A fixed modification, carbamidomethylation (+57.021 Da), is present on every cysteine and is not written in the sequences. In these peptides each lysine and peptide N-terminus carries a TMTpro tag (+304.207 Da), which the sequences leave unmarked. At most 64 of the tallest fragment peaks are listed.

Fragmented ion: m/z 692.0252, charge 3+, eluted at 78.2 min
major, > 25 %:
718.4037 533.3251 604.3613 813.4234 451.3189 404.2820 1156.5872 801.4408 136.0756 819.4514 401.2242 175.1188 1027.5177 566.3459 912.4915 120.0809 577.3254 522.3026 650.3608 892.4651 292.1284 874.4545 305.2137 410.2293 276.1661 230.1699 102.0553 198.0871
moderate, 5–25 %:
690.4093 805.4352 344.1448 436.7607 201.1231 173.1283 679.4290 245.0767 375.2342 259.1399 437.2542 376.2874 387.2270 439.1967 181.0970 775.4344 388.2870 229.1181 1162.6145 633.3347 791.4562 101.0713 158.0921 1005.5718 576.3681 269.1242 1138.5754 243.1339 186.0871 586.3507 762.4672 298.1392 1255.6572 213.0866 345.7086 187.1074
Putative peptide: VEANTVEDVYQFVTR 0.90
Calculated monoisotopic mass: 2073.0703 Da; Intensity explained: 65%; Backbone bonds with an ion: 13 of 14; Residues the ladder does not order: V6-E7
Matched peaks: {"y1": 175.1188, "y2": 276.1661, "y3": 375.2342, "y4": 522.3026, "y5": 650.3608, "y6": 813.4234, "y7": 912.4915, "y8": 1027.5177, "b1": 404.2820, "b2": 533.3251, "b3": 604.3613, "b4": 718.4037, "b5": 819.4514, "y1-NH3": 158.0921, "y2-NH3": 259.1399, "y5-NH3": 633.3347, "b3-H2O": 586.3507, "b5-H2O": 801.4408, "a1": 376.2874, "a3": 576.3681, "a4": 690.4093, "a5": 791.4562, "internal TV-CO": 173.1283, "internal AN": 186.0871, "internal TV": 201.1231, "internal VE": 229.1181, "internal ED": 245.0767, "internal YQ": 292.1284, "internal VED": 344.1448, "internal YQF": 439.1967, "immonium Q": 101.0713, "immonium E": 102.0553, "immonium F": 120.0809, "immonium Y": 136.0756, "intact tag": 305.2137}

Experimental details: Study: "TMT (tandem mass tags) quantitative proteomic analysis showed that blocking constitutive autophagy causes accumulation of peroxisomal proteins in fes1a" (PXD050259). Sample species: Arabidopsis thaliana. Sample details: material: seedlings; medium: MS solid medium. The protein sample was treated with trypsin for digestion. The instrument was Q Exactive HF, and the fragmentation method was HCD.